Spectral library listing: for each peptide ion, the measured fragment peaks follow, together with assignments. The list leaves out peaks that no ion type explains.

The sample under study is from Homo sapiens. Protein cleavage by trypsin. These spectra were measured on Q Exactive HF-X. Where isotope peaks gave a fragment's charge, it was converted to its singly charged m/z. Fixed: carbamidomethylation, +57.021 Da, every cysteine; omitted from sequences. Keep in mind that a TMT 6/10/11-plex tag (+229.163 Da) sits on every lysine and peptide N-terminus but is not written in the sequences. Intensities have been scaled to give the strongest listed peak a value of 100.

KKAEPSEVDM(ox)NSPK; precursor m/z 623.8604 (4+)
174.0878 1 internal-NS-CO
202.0828 2 internal-NS
230.1709 15 tag ion
237.1685 9 y2 2+
262.0865 2 internal-M(ox)N
263.0700 3 internal-DM(ox)
376.2767 21 y1
473.3298 69 y2
542.3511 2 y3-H2O
560.3621 9 y3
657.3777 4 y4-NH3
674.4053 5 y4
872.4714 1 y6-CH4SO
987.7312 2 a3
1015.7255 3 b3
1116.7736 7 a4
1144.7686 29 b4
1241.8228 4 b5
1300.8595 5 a6
1310.8419 2 b6-H2O
1328.8542 12 b6
1429.9021 27 a7
1439.8864 5 b7-H2O
1457.8972 61 b7
1528.9712 7 a8
1556.9662 16 b8
1653.9836 7 b9-H2O
1671.9932 100 b9
1755.0321 11 b10-CH4SO
1819.0317 5 b10
1869.0758 5 b11-CH4SO
1933.0706 2 b11
Confidence: very high, 99%

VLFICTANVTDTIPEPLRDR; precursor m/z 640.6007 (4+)
102.0551 6 imm(E)
120.0810 68 imm(F)
133.0433 23 imm(C(cam))
175.1194 29 y1
230.1708 81 tag ion
300.1198 8 internal-TDT-H2O
301.2444 12 a1
318.1304 10 internal-TDT
329.2397 33 b1
340.1865 14 internal-IPE
442.3237 51 b2
482.2731 4 internal-PLRD
561.3979 9 a3
589.3926 100 b3
656.3858 24 y5
702.4771 37 b4
708.3679 6 internal-PEPLRD
865.4551 22 y7-NH3
882.4811 45 y7
1096.6130 27 y9
1211.6414 8 y10
1312.6890 20 y11
1411.7557 7 y12
1525.7992 10 y13
1697.8862 6 y15
Confidence: very high, 99%

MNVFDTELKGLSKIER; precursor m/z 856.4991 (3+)
102.0552 1 imm(E)
112.0872 2 imm(R-NH3)
120.0811 11 imm(F)
158.0929 2 y1-NH3
175.1195 19 y1
230.1710 56 tag ion
304.1627 2 y2
333.2167 6 a1
361.2118 8 b1
417.2467 2 y3
447.2597 2 a2
475.2554 10 b2
546.3287 5 a3
574.3234 6 b3
721.3937 3 b4
768.9318 2 b9 2+
836.4199 14 b5
861.5393 2 y5
937.4645 1 b6
1014.6179 1 y7-NH3
1031.6448 6 y7
1066.5106 3 b7
1388.9054 4 y8
1501.9883 7 y9
1593.8745 2 b10
1631.0341 1 y10
1715.0543 2 y11-NH3
1732.0789 19 y11
1847.1082 2 y12
1977.1451 1 y13-NH3
1994.1759 5 y13
2093.2437 2 y14
2151.2483 2 b13
2190.2659 2 y15-NH3
2207.2876 6 y15
2567.4929 100 precursor
Confidence: very high, 99%

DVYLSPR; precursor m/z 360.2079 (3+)
112.0871 3 imm(R-NH3)
136.0761 95 imm(Y)
136.5899 1 y2 2+
157.0976 4 internal-SP-CO
158.0927 6 y1-NH3
167.0818 1 internal-SP-H2O
173.1288 2 internal-LS-CO
175.1194 36 y1
185.0926 2 internal-SP
201.1239 1 internal-LS
230.1708 13 tag ion
254.1615 2 y2-H2O
255.1459 20 y2-NH3
272.1725 22 y2
317.2029 2 a1
341.1941 3 y3-H2O
342.1782 4 y3-NH3
345.1980 100 b1
416.2715 41 a2
444.2666 67 b2
454.2783 6 y4-H2O
472.2888 27 y4
579.3360 11 a3
607.3305 22 b3
635.3531 1 y5
Confidence: high, 85%